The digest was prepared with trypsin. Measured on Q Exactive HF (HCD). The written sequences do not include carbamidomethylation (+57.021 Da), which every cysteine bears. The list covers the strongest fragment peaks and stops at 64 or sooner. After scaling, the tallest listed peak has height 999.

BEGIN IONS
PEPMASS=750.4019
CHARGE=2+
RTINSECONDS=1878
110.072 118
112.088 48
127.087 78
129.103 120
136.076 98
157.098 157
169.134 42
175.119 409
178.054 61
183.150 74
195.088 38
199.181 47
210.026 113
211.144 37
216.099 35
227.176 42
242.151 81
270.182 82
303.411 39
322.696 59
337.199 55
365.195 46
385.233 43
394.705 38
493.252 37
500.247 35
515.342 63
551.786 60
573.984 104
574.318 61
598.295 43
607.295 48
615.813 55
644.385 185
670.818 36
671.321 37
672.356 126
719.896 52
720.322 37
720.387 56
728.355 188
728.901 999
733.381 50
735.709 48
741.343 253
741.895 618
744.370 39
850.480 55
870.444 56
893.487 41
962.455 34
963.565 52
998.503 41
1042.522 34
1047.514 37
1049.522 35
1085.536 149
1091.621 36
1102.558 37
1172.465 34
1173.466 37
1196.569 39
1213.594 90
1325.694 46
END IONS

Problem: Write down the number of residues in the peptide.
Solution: Peptide length = 12 residues.

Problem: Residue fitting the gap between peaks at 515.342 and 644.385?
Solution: The two peaks differ by 129.043; this matches glutamate (E), residue mass 129.043.

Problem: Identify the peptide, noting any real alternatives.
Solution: (carb)-LIQSQQDEIARR (confidence 90%)

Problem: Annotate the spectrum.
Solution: 741.895 -> parent-NH3++, 175.119 -> y1, 644.385 -> y5, 157.098 -> b1, 1085.536 -> y9-NH3, 672.356 -> y11++, 129.103 -> a1, 1213.594 -> y10-NH3, 270.182 -> b2, 515.342 -> y4, 551.786 -> y9++, 870.444 -> y7-NH3, 615.813 -> y10++, 112.088 -> immonium R-NH3, 607.295 -> y10-NH3++, 1325.694 -> b11, 385.233 -> y3-NH3, 998.503 -> y8-NH3, 1102.558 -> y9

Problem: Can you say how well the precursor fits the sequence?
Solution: With a calculated m/z of 750.3999, the error comes to +2.7 ppm.

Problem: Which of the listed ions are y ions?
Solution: y1, y4, y5, y9, y10 and y11.